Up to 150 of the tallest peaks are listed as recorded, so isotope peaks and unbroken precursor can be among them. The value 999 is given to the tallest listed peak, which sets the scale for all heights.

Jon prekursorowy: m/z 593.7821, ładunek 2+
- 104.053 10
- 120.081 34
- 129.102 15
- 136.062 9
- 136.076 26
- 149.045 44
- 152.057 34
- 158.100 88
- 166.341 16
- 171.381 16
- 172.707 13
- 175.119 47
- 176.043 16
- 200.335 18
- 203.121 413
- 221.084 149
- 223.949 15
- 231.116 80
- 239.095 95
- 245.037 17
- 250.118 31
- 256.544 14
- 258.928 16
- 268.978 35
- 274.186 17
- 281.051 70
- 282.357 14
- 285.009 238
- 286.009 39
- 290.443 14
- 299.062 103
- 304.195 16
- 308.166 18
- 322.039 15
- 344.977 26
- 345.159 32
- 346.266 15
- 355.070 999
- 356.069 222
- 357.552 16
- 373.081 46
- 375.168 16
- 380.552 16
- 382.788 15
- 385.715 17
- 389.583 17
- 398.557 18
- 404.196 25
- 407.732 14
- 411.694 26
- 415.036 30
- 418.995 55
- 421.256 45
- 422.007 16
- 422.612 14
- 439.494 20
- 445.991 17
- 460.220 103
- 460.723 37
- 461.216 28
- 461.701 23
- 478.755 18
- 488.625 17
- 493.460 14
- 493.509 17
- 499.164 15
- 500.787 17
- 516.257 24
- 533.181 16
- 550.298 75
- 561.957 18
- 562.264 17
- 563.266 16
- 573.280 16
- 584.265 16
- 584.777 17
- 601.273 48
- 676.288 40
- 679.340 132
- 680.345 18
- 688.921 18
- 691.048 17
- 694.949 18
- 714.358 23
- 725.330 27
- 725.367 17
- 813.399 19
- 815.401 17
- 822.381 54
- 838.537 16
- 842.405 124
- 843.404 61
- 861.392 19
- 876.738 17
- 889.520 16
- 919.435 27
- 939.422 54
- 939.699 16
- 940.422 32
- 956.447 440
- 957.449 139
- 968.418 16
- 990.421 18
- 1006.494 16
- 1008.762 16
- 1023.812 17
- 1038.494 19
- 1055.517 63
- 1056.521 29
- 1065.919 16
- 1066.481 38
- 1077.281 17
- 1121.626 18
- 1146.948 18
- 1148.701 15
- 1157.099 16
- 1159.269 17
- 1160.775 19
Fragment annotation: 104.053 [imm(M)]; 120.081 [imm(F)]; 136.076 [imm(Y)]; 175.119 [y1]; 203.121 [a2]; 231.116 [b2]; 274.186 [y2]; 345.159 [b3]; 421.256 [y3]; 550.298 [y4]; 584.777 [precursor-H2O²⁺]; 679.340 [y5]; 680.345 [y5+i]; 842.405 [y6]; 843.404 [y6+i]; 939.422 [y7-NH3]; 940.422 [y7-NH3+i]; 956.447 [y7]; 957.449 [y7+i]; 1038.494 [y8-NH3]; 1055.517 [y8]; 1056.521 [y8+i]
Assignment: MVNYEEFVR
Confidence in the match: 0.99
Could also be: -
Formula: C53H79N13O16S
Bond coverage: 8 of 8
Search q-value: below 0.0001
Source protein: EF-hand domain-containing protein (CHLRE_03g178350v5, A0A2K3DXK0)
Residues: 144-152
Organism: Chlamydomonas reinhardtii

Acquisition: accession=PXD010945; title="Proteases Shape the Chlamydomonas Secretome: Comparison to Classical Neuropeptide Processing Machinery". Biological source: Chlamydomonas reinhardtii. Recorded for this sample: material: soluble secretome of mating gametes; extract: SDS-PAGE gel slice, tryptic digest. enzyme=trypsin. The instrument used was Orbitrap Fusion.